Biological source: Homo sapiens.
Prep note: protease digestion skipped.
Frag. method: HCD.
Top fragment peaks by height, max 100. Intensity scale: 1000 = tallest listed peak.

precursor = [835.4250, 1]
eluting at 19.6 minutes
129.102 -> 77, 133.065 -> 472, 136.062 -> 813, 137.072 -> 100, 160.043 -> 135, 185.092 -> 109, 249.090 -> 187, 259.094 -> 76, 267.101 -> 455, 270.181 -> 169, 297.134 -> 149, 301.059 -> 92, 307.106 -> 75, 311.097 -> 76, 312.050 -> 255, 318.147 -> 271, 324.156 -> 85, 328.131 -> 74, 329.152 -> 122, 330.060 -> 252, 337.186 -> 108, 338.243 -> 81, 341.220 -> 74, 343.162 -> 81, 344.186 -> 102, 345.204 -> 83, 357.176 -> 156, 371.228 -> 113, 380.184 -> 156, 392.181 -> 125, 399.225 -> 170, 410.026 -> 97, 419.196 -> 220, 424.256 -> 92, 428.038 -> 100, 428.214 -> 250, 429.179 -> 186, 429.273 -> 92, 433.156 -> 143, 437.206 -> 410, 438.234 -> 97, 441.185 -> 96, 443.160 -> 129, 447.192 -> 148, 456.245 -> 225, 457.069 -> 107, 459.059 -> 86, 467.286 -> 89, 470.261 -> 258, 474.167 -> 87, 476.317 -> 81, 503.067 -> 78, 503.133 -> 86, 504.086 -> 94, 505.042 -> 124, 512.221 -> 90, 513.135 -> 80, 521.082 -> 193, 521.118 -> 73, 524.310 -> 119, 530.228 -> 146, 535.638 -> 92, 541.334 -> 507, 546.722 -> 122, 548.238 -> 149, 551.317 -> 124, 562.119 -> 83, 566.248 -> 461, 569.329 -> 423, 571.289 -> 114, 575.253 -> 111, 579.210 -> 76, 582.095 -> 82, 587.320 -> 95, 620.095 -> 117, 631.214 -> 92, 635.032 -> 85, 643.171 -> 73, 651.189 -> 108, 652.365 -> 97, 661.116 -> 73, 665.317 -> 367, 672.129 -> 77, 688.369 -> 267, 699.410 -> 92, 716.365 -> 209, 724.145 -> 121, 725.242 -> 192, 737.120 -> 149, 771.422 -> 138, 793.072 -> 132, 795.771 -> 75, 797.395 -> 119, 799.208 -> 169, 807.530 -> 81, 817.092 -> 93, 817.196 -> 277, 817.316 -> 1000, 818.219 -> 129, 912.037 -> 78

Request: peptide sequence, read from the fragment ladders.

For precursor m/z 835.4250 and charge 1+: neutral mass 834.418 Da.

y series, read from the C-terminus, beginning at water plus a proton (19.018):
y2 267.101: +248.083 = a gap, perhaps M(+15.99) + T
y3 380.184: +113.083 = L/I
y4 437.206: +57.022 = G
y5 566.248: +129.042 = E
y6 665.317: +99.069 = V
Delta (MH+ - last y): 170.11 = a gap, perhaps A + V, or G + L/I

b series, read from the N-terminus, starting from a proton (1.007):
b? 270.181: +269.174 = a gap, perhaps L/I + R
b? 399.225: +129.044 = E
b? 456.245: +57.020 = G
b? 569.329: +113.084 = L/I
b? 716.365: +147.036 = M(+15.99)
From: last b ion; to: whole peptide (MH+ - H2O); difference: 101.05 = T

Partial sequence: [gap 170.11]VEGLM(+15.99)T. Read L as L or I.

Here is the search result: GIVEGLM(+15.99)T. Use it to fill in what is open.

GI accounts for the 170.11 gap (calc. 170.106).
Calculated mass 834.416 Da; observed 834.418 Da.

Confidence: 99%
Identified fragments: 267.101 y2, 380.184 y3, 437.206 y4, 566.248 y5, 665.317 y6, 270.181 b3, 399.225 b4, 456.245 b5, 569.329 b6, 716.365 b7, 249.090 y2-H2O, 419.196 y4-H2O, 548.238 y5-H2O, 438.234 b5-H2O, 551.317 b6-H2O, 652.365 b7-CH4SO, 371.228 a4, 541.334 a6, 688.369 a7, 771.422 precursor-CH4SO, 318.147 int. GLM(+15.99), 447.192 int. EGLM(+15.99)